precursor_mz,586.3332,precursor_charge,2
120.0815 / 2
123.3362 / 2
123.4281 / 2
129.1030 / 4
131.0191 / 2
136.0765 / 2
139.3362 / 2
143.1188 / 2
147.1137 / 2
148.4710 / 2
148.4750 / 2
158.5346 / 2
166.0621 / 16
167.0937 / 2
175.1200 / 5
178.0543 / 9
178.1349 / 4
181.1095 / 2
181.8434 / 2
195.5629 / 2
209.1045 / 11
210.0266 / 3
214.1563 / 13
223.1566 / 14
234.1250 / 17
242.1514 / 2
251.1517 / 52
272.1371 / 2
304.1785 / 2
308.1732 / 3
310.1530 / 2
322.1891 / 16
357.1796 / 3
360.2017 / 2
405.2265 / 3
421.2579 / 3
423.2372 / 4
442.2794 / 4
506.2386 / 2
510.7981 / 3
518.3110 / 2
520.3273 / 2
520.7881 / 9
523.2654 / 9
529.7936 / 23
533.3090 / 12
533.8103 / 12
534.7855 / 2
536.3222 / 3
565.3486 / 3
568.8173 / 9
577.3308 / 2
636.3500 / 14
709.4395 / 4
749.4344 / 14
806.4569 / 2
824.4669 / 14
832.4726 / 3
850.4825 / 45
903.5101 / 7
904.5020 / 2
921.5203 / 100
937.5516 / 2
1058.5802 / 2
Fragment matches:
175.1200 y1 +R
360.2017 y3 +AN
523.2654 y4 +Y
636.3500 y5 +L
749.4344 y6 +L
850.4825 y7 +T
921.5203 y8 +A
1058.5802 y9 +H
529.7936 y9 2+
251.1517 b2 +LH
322.1891 b3 +A
423.2372 b4 +T
536.3222 b5 +L
272.1371 y2-NH3
506.2386 y4-NH3
832.4726 y7-H2O
903.5101 y8-H2O
904.5020 y8-NH3
520.7881 y9-H2O 2+
304.1785 b3-H2O
405.2265 b4-H2O
518.3110 b5-H2O
223.1566 a2
577.3308 precursor-H2O 2+
181.1095 int(HA-CO)
209.1045 int(HA)
310.1530 int(HAT)
136.0765 Imm-Y
Peptide: LHATLLYANR (prob. 0.99)
Mods: none
Monoisotopic mass: 1170.6509 Da
Error: +0.8 ppm
Intensity explained: 68%
Cleavages seen: 8 of 9
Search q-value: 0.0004
Neutral mass: 1170.652 Da
Order not fixed by the main ion series: A8-N9

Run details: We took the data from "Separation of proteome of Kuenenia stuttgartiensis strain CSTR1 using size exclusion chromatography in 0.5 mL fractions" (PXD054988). The sample was obtained from Candidatus Kuenenia stuttgartensis. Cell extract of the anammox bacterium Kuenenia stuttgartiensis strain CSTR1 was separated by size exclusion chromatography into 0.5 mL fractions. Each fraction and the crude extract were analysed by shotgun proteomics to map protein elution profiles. Experimental condition: run type: fraction series; strain: CSTR1; material: cell extract; extract: size exclusion fraction F18 (0.5 mL); fraction: F18. Protein digestion was performed with trypsin. The spectra come from Orbitrap Fusion, and fragmentation was by HCD.